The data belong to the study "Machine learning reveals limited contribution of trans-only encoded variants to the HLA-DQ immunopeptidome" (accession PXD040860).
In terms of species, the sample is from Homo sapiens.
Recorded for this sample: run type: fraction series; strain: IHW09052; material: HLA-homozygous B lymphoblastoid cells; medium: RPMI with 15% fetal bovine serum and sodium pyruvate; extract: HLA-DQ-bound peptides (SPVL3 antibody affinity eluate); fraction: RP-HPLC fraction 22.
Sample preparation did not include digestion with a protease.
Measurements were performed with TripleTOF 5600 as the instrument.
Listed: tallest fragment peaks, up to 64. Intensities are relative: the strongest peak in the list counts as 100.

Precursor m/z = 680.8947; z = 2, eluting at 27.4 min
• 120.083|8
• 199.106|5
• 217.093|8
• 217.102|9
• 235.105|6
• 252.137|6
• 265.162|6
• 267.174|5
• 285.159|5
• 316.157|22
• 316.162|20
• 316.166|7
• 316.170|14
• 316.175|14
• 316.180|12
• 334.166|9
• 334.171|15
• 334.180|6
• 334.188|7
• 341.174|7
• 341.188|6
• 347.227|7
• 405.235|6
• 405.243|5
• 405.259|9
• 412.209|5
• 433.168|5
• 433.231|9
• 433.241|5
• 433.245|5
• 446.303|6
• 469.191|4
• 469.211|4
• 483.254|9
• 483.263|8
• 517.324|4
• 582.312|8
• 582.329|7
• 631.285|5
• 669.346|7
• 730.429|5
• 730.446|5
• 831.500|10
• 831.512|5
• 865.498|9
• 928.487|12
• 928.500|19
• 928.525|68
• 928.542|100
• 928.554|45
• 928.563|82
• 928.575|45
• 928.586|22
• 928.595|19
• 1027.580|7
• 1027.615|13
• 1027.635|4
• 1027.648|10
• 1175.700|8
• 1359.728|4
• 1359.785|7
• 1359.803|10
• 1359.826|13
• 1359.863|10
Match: FSVVPTAAAAVSLK
Chance of being right: 0.99
Close rivals: none
Chemical formula: C63H105N15O18 | Precursor mass error: -1.0 ppm | Share of listed intensity explained: 22% | Backbone bonds with an ion: 7 of 13 | Precursor neutral mass: 1359.775 Da | Order not shown by the fragments: F1-S2, S12-K14
Explained peaks: 120.083 imm. F, 217.093 b2-H2O, 235.105 b2, 316.166 b3-H2O, 334.180 b3, 347.227 y3, 433.245 b4, 446.303 y4, 483.254 internal-PTAAAA, 730.446 y8, 831.500 y9, 928.542 y10, 1027.615 y11